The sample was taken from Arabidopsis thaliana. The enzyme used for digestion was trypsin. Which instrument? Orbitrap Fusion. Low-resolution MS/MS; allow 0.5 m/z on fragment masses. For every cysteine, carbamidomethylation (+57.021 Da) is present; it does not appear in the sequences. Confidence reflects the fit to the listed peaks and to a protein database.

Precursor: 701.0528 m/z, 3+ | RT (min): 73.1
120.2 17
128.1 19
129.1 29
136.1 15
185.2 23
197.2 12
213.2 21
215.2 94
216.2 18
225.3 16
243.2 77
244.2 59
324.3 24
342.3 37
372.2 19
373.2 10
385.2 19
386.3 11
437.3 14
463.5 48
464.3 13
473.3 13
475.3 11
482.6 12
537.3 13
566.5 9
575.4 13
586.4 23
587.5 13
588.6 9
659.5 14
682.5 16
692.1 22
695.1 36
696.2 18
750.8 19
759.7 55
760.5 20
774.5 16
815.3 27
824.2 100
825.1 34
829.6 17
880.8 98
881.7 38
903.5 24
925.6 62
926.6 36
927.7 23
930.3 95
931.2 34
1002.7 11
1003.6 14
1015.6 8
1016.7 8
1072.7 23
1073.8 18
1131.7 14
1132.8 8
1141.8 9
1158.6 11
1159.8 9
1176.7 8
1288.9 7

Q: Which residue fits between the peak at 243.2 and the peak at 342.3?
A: The gap is 99.1, which matches valine (V), residue mass 99.1.

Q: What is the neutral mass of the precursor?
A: Evaluating 3 × (m/z − 1.00728) gives 2100.137 Da.

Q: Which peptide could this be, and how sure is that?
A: EIVLEETSKFPELTLQPK
Confidence: high, 99%

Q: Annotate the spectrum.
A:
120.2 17 imm(F)
128.1 19 none
129.1 29 y1-H2O
136.1 15 none
185.2 23 none
197.2 12 none
213.2 21 none
215.2 94 a2
216.2 18 none
225.3 16 b2-H2O
243.2 77 b2
244.2 59 y2
324.3 24 b3-H2O
342.3 37 b3
372.2 19 y3
373.2 10 none
385.2 19 none
386.3 11 none
437.3 14 b4-H2O
463.5 48 y8(2+)
464.3 13 none
473.3 13 none
475.3 11 none
482.6 12 none
537.3 13 none
566.5 9 none
575.4 13 none
586.4 23 y5
587.5 13 none
588.6 9 none
659.5 14 none
682.5 16 y6-NH3
692.1 22 none
695.1 36 none
696.2 18 none
750.8 19 none
759.7 55 y13(2+)
760.5 20 none
774.5 16 none
815.3 27 none
824.2 100 y14(2+)
825.1 34 none
829.6 17 none
880.8 98 y15(2+)
881.7 38 none
903.5 24 none
925.6 62 y8
926.6 36 y8 13C
927.7 23 none
930.3 95 y16(2+)
931.2 34 none
1002.7 11 none
1003.6 14 none
1015.6 8 none
1016.7 8 none
1072.7 23 y9
1073.8 18 y9 13C
1131.7 14 none
1132.8 8 none
1141.8 9 none
1158.6 11 b10-H2O
1159.8 9 b10-H2O 13C
1176.7 8 b10
1288.9 7 none

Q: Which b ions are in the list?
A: b2, b3 and b10.

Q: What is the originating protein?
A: Probable sucrose-phosphatase 3b (SPP3B, Q93XN8), residues 106 to 123 (other genes whose proteins hold it: 1).

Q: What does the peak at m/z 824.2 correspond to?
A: The ion observed at m/z 824.2 is y14(2+). It represents the last 14 residues (EETSKFPELTLQPK), charge 2+.

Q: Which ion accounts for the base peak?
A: At m/z 824.2: y14(2+), corresponding to the last 14 residues (EETSKFPELTLQPK), charge 2+.